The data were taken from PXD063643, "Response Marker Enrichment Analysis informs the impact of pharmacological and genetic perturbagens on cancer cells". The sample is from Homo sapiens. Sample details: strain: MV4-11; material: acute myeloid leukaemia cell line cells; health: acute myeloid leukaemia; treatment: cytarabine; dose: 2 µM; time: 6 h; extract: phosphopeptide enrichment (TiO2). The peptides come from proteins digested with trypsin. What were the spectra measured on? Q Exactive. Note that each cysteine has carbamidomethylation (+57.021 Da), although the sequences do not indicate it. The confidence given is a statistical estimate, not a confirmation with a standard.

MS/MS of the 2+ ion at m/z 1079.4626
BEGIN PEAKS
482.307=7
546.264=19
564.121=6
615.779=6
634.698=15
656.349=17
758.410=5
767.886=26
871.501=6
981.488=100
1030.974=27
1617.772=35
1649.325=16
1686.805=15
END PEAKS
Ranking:
* KFS(+79.97)AACNFS(+79.97)NILVNQER | probable
Formula: C86H138N26O33P2S
Matched intensity: 22%
Bond coverage: 3 of 16
Source protein: Endonuclease/exonuclease/phosphatase family domain-containing protein 1 (EEPD1, Q7L9B9)
Taxon: Homo sapiens
Measured neutral mass: 2156.911 Da
Stretches of unproven order: K1-N10, L12-V13, N14-R17
Peak annotations: 546.264 -> y4, 758.410 -> y6, 871.501 -> y7, 1617.772 -> y14-98